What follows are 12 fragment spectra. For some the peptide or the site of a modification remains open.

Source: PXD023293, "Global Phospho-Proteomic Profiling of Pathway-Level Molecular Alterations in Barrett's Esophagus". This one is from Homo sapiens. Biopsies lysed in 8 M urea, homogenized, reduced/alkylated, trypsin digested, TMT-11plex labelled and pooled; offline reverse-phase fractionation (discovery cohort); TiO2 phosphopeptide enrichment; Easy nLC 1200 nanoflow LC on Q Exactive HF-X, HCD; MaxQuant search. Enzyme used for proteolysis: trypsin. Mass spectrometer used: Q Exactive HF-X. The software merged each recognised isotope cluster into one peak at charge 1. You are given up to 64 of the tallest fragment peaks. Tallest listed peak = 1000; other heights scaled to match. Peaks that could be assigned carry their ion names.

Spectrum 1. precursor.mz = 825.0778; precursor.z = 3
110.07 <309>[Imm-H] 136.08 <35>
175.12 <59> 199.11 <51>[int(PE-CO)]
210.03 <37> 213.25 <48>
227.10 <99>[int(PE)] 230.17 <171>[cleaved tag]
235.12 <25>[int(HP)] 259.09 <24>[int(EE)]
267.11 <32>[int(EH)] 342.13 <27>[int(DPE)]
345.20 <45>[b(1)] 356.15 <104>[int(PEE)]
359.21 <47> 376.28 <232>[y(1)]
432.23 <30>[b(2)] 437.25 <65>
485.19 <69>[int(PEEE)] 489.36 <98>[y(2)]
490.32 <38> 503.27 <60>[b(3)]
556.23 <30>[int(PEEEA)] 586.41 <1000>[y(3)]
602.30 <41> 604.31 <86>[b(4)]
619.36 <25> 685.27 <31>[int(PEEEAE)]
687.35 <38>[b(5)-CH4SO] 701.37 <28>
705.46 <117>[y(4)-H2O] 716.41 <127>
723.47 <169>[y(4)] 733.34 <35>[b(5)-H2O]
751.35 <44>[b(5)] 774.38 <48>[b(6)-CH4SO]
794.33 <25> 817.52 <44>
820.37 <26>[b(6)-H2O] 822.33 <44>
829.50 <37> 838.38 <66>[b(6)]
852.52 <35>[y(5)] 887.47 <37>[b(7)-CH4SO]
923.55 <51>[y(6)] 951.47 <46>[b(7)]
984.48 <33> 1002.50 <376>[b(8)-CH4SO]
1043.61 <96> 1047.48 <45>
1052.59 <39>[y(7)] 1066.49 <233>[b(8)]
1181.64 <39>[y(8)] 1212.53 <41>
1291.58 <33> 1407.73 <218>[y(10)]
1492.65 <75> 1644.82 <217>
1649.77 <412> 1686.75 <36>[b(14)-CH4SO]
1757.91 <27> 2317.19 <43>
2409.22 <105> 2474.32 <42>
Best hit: [TMT6plex]-DSATM[Oxidation]SLDPEEEAEHPIK[TMT6plex] 99%
Calculated monoisotopic mass: 2472.2096 Da; Precursor error: +0.8 ppm; Explained intensity: 69%; Bond coverage: 16 of 17; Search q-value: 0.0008; Source protein: Protein-glutamine gamma-glutamyltransferase E (TGM3, Q08188); Organism: Homo sapiens; Measured neutral mass: 2472.212 Da

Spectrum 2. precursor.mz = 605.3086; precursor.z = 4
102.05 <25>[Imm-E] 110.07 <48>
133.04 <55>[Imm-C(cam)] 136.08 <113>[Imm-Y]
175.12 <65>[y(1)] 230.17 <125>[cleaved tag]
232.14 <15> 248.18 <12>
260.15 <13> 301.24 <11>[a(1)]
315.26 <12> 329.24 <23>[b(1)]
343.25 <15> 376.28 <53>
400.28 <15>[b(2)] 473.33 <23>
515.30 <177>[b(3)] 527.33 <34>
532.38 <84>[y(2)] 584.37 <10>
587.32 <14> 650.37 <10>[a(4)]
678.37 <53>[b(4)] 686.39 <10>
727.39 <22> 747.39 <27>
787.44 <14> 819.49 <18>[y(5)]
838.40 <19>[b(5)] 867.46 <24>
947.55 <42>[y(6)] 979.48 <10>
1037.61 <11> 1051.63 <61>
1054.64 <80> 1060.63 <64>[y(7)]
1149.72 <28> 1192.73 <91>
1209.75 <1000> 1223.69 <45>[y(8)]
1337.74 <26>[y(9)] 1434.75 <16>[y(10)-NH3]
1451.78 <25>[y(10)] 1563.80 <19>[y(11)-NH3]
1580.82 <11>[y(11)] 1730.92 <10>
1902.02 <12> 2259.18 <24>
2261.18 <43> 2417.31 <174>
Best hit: [TMT6plex]-VADYC[Carbamidomethyl]ENNYIQATDK[TMT6plex]R 99%
Calculated monoisotopic mass: 2417.2051 Da; Precursor error: +0.1 ppm; Explained intensity: 36%; Bond coverage: 13 of 15; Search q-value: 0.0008; Source protein: Abl interactor 1 (ABI1, Q8IZP0); Organism: Homo sapiens; Measured neutral mass: 2417.205 Da

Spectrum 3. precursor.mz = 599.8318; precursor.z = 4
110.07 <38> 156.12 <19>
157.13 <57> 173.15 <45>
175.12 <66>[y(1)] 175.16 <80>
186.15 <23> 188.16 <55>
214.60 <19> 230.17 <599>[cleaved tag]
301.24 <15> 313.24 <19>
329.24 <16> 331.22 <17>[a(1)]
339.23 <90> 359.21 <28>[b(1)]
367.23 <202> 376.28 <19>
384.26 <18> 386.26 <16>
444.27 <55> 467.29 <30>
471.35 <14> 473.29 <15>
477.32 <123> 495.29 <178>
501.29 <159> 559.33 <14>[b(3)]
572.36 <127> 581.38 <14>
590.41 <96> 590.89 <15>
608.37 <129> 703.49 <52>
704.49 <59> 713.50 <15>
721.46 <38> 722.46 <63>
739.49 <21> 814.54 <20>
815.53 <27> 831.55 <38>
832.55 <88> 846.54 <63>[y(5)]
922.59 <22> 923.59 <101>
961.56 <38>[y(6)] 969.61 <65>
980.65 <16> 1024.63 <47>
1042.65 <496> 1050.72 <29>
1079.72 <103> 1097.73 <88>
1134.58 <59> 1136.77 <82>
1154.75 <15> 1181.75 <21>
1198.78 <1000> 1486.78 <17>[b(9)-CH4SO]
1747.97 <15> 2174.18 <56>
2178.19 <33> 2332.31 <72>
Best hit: [TMT6plex]-EISM[Oxidation]QK[TMT6plex]EDDSK[TMT6plex]NLR 90%
Calculated monoisotopic mass: 2395.2986 Da; Precursor error: -0.2 ppm; Explained intensity: 16%; Bond coverage: 5 of 13; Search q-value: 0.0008; Source protein: Desmoplakin (DSP, P15924); Organism: Homo sapiens; Measured neutral mass: 2395.298 Da

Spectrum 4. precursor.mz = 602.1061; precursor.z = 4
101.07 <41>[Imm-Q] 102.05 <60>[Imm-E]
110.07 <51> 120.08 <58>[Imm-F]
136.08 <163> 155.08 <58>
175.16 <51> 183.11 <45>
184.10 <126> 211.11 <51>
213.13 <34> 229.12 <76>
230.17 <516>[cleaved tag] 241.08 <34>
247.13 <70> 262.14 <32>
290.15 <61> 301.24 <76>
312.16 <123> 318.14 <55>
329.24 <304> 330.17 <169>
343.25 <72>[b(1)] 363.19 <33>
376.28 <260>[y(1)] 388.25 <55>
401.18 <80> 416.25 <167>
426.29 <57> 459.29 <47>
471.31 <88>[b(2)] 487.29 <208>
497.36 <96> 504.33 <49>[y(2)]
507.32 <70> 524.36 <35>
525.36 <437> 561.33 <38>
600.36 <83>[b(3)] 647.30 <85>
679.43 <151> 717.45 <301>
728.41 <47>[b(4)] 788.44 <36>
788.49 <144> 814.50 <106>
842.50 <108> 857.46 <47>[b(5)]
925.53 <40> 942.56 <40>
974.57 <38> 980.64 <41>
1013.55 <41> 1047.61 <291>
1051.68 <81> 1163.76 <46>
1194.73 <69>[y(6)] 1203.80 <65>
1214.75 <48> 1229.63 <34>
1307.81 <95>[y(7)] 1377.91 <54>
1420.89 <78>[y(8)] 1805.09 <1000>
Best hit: [TMT6plex]-LQEQEQLLK[TMT6plex]EGFQK[TMT6plex] 90%
Calculated monoisotopic mass: 2404.3934 Da; Precursor error: +0.8 ppm; Explained intensity: 22%; Bond coverage: 10 of 13; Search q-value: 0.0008; Source protein: Guanylate-binding protein 1 (GBP1, P32455); Organism: Homo sapiens; Measured neutral mass: 2404.395 Da

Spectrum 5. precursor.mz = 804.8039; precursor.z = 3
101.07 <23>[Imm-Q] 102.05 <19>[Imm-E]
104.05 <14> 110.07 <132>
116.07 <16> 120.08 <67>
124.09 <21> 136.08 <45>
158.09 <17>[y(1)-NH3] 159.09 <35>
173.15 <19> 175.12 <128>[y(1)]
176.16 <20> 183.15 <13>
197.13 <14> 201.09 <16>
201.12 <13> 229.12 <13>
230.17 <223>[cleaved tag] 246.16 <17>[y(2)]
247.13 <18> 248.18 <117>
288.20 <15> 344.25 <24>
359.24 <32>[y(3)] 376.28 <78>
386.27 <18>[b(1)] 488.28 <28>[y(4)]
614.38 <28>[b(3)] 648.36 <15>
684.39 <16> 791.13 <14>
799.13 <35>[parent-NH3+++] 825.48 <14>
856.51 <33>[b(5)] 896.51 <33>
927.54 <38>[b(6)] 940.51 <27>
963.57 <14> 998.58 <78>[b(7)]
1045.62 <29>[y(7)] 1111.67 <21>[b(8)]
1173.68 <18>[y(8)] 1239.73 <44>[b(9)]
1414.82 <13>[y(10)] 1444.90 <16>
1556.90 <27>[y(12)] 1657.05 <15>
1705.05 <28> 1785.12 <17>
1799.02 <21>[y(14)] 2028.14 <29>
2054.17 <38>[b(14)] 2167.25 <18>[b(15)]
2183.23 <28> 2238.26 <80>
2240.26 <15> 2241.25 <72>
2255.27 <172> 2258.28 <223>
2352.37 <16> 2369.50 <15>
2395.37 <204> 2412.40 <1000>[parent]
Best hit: [TMT6plex]-RVELEAALQQAK[TMT6plex]EELAR 99%
Calculated monoisotopic mass: 2411.3902 Da; Precursor error: -0.1 ppm; Explained intensity: 53%; Bond coverage: 12 of 16; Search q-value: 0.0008; Source protein: Keratin, type II cytoskeletal 4 (KRT4, P19013); Organism: Homo sapiens; Measured neutral mass: 2411.390 Da

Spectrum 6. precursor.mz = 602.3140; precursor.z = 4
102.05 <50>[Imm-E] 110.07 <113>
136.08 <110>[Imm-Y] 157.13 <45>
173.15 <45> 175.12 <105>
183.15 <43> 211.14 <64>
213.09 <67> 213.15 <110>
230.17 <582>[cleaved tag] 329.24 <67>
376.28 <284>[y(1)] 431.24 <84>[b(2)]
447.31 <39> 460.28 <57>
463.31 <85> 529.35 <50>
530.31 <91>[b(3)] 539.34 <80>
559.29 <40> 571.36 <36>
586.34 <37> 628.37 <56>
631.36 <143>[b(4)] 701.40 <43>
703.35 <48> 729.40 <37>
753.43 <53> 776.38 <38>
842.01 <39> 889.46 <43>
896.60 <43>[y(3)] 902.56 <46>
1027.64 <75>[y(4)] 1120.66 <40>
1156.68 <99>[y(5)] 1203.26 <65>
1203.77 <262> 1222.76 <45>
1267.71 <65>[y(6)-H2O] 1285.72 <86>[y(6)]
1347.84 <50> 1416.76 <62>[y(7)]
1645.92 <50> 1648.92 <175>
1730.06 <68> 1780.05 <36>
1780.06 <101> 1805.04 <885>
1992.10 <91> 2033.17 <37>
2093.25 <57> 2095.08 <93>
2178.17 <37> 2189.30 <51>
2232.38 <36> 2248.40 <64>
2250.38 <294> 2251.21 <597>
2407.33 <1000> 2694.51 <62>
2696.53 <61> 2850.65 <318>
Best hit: [TMT6plex]-NSVTPDM[Oxidation]MEEMYK[TMT6plex]K[TMT6plex] 75% / [TMT6plex]-NSVTPDMM[Oxidation]EEMYK[TMT6plex]K[TMT6plex] 15%
Too few site-determining ions to place the modification firmly.
Source protein: Large ribosomal subunit protein uL18 (RPL5, P46777); Organism: Homo sapiens; Measured neutral mass: 2405.227 Da

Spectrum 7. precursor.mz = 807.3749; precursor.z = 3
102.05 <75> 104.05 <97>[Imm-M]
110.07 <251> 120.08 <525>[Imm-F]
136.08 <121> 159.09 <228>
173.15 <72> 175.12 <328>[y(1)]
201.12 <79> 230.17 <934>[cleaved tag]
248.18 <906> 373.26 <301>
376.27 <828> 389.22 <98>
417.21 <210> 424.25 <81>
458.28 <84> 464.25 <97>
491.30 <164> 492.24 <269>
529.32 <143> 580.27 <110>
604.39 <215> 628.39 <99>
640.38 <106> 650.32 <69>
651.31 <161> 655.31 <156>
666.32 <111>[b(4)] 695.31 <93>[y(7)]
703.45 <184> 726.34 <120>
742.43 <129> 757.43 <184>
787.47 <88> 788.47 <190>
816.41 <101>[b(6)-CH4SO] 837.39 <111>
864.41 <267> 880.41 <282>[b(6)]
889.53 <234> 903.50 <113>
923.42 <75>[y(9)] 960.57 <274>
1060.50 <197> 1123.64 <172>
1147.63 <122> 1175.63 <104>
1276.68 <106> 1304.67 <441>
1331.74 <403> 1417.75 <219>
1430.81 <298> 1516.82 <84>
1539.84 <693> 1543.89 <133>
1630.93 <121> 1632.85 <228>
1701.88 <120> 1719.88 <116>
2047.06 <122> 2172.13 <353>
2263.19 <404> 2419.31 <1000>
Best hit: [TMT6plex]-TMGM[Oxidation]VDIFNGDADLSGMTGSR 60% / [TMT6plex]-TM[Oxidation]GMVDIFNGDADLSGMTGSR 30%
Too few site-determining ions to place the modification firmly.
Source protein: Serpin B3 (SERPINB3, P29508); Organism: Homo sapiens; Measured neutral mass: 2419.103 Da

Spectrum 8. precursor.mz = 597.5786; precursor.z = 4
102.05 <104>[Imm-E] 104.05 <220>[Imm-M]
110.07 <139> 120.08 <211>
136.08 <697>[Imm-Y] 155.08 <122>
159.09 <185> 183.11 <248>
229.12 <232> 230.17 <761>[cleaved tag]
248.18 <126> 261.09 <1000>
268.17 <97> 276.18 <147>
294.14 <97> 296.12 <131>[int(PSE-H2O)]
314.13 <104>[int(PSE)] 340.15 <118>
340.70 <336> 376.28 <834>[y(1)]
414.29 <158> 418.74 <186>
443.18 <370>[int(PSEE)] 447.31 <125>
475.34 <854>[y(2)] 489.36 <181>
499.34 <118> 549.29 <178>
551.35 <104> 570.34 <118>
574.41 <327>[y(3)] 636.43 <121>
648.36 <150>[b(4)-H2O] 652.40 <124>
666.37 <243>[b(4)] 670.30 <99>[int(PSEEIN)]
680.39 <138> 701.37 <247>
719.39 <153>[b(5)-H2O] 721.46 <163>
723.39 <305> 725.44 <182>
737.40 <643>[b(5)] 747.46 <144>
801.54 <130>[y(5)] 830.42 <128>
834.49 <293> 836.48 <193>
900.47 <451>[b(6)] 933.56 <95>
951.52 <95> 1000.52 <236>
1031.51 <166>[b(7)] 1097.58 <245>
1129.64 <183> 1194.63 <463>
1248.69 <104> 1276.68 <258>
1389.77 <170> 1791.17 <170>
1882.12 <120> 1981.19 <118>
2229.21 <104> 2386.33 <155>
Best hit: [TMT6plex]-YATTAYMPSEEINLVVK[TMT6plex] 99%
Calculated monoisotopic mass: 2386.2860 Da; Precursor error: -0.3 ppm; Explained intensity: 42%; Bond coverage: 8 of 16; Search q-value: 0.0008; Source protein: Alpha-2-macroglobulin-like protein 1 (A2ML1, A8K2U0); Organism: Homo sapiens; Measured neutral mass: 2386.285 Da

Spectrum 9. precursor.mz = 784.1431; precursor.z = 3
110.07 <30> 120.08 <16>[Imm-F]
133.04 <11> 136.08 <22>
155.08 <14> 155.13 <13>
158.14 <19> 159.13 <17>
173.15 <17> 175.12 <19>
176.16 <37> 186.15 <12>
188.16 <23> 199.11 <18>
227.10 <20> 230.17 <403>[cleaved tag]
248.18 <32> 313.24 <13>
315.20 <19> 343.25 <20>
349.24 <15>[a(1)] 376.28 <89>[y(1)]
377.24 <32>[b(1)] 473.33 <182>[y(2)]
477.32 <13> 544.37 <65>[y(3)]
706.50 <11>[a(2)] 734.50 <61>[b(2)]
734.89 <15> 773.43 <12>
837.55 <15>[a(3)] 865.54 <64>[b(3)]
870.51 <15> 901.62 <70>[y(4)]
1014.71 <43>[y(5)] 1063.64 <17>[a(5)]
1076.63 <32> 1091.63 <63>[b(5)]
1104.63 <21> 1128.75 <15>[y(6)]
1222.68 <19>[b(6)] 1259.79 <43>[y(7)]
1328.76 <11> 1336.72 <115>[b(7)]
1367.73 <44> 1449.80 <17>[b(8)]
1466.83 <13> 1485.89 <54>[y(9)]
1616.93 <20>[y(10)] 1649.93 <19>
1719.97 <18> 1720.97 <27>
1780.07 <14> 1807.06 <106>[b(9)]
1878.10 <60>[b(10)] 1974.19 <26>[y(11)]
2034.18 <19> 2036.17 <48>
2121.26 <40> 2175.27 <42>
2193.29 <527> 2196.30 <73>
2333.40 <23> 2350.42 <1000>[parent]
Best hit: [TMT6plex]-FK[TMT6plex]MPEMNIK[TMT6plex]APK[TMT6plex] 99%
Calculated monoisotopic mass: 2349.4088 Da; Precursor error: -0.6 ppm; Explained intensity: 65%; Bond coverage: 10 of 11; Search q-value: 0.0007; Source protein: Neuroblast differentiation-associated protein AHNAK (AHNAK, Q09666); Organism: Homo sapiens; Measured neutral mass: 2349.407 Da

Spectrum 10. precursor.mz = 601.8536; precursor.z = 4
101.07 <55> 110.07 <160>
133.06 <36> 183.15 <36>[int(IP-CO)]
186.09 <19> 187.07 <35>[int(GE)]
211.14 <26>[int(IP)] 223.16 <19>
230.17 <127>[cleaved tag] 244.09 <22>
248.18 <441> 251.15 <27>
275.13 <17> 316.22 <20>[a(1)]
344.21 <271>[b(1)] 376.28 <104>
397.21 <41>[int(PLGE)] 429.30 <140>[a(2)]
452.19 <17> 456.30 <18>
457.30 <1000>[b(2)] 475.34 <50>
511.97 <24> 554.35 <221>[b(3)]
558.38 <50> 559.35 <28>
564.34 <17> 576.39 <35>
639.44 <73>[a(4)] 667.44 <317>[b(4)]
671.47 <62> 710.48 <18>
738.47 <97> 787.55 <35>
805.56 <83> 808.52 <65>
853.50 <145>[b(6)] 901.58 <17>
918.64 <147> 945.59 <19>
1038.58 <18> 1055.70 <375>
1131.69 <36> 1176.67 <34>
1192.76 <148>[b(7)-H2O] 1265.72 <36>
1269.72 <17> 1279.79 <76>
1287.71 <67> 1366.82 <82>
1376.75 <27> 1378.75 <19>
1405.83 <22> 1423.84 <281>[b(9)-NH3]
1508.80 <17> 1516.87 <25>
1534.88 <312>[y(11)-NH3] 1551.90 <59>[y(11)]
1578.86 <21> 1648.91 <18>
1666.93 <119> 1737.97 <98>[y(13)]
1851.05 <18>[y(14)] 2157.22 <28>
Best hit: [TMT6plex]-NIPLGEK[TMT6plex]VMLDIVAMFR 90%
Calculated monoisotopic mass: 2403.3788 Da; Precursor error: +2.7 ppm; Explained intensity: 55%; Bond coverage: 5 of 16; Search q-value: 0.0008; Source protein: Protein S100-A7-like 2 (S100A7L2, Q5SY68); Organism: Homo sapiens; Measured neutral mass: 2403.385 Da

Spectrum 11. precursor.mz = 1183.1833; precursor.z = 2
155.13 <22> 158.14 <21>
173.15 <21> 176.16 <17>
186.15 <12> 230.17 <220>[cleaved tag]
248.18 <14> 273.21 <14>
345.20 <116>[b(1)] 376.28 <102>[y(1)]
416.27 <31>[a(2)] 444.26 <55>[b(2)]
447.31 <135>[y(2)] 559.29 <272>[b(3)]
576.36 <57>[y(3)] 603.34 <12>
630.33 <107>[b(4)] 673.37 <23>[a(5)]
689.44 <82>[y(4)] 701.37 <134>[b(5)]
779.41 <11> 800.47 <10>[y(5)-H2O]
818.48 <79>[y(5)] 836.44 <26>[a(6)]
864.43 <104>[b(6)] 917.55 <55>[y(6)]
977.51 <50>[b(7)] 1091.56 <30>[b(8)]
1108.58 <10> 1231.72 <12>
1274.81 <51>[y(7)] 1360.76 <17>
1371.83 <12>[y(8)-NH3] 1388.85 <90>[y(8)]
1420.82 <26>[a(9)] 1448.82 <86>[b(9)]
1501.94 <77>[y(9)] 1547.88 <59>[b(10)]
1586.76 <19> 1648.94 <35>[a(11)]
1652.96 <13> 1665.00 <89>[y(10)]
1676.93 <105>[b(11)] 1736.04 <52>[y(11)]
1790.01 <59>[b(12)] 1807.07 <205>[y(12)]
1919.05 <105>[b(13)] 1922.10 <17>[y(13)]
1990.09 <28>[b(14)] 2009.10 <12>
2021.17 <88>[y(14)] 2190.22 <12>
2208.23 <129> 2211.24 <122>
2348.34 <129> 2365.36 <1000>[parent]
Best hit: [TMT6plex]-DVDAAYLNK[TMT6plex]VELEAK[TMT6plex] 99%
Calculated monoisotopic mass: 2364.3509 Da; Precursor error: +0.5 ppm; Explained intensity: 86%; Bond coverage: 14 of 14; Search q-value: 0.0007; Source protein: Keratin, type II cytoskeletal 4 (KRT4, P19013); Organism: Homo sapiens; Measured neutral mass: 2364.352 Da

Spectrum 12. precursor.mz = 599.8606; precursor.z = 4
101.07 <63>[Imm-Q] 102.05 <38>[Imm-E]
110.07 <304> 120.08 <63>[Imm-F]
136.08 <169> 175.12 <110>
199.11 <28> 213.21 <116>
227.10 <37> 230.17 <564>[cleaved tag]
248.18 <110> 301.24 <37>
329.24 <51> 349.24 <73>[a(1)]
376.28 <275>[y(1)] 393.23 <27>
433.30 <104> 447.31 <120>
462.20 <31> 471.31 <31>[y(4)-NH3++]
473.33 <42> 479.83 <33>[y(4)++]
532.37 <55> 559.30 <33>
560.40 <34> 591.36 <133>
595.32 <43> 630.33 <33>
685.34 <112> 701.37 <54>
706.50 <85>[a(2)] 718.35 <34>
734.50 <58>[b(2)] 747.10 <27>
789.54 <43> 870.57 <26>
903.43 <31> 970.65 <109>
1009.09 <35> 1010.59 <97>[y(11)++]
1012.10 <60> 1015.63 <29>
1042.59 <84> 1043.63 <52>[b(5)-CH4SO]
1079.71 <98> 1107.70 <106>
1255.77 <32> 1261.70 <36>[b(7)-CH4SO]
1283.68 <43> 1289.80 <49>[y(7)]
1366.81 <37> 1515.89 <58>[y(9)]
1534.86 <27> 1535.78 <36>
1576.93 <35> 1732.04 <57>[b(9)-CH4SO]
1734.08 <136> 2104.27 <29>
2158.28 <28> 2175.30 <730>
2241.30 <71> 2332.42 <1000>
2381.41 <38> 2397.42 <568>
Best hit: [TMT6plex]-FK[TMT6plex]M[Oxidation]PEMSIK[TMT6plex]PQK[TMT6plex] 90%
Calculated monoisotopic mass: 2395.4143 Da; Precursor error: -0.4 ppm; Explained intensity: 24%; Bond coverage: 6 of 11; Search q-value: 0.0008; Source protein: Neuroblast differentiation-associated protein AHNAK (AHNAK, Q09666); Organism: Homo sapiens; Measured neutral mass: 2395.413 Da